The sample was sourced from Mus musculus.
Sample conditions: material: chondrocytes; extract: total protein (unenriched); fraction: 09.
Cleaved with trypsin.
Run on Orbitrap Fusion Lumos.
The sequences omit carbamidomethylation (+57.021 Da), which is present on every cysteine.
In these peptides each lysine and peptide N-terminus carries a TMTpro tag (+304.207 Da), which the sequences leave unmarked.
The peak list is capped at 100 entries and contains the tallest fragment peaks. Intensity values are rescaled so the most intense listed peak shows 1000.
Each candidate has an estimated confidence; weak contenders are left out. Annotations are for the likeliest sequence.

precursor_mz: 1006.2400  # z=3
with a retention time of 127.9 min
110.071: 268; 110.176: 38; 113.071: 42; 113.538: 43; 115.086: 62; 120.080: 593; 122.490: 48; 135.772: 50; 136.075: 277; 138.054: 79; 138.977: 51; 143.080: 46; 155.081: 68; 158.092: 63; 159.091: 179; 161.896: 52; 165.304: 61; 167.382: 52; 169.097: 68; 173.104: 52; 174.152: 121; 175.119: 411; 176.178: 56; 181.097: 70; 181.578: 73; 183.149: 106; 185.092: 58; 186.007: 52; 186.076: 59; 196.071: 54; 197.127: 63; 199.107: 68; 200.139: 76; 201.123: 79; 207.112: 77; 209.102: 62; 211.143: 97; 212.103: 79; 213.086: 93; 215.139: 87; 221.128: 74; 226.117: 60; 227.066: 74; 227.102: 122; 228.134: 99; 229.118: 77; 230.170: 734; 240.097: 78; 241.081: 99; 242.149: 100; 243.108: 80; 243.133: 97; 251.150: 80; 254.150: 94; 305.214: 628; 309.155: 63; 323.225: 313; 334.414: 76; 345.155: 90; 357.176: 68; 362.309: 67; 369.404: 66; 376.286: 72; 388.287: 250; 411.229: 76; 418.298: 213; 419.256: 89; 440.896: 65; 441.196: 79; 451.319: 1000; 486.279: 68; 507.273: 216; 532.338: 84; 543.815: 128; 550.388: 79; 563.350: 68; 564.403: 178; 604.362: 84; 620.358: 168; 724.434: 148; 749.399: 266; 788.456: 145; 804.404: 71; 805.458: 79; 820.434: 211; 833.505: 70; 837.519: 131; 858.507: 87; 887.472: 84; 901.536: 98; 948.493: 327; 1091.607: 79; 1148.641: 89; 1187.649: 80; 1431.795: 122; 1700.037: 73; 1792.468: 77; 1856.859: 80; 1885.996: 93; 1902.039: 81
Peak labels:
| m/z | ion |
|---|---|
| 305.214 | whole tag |
| 357.176 | int. QVE |
| 451.319 | y1 |
| 507.273 | b2 |
| 564.403 | y2 |
| 620.358 | b3 |
| 724.434 | y3 |
| 749.399 | b4 |
| 820.434 | b5 |
| 837.519 | y4 |
| 948.493 | b6 |
Peptide call: SDLEAQVESLKEELLCLK
P(correct): 0.60
Lower-ranked matches: SDLEAQVESLKEELICLK (0.40)
The I/L forms fit the peaks equally well.
Neutral mass: 3015.698 Da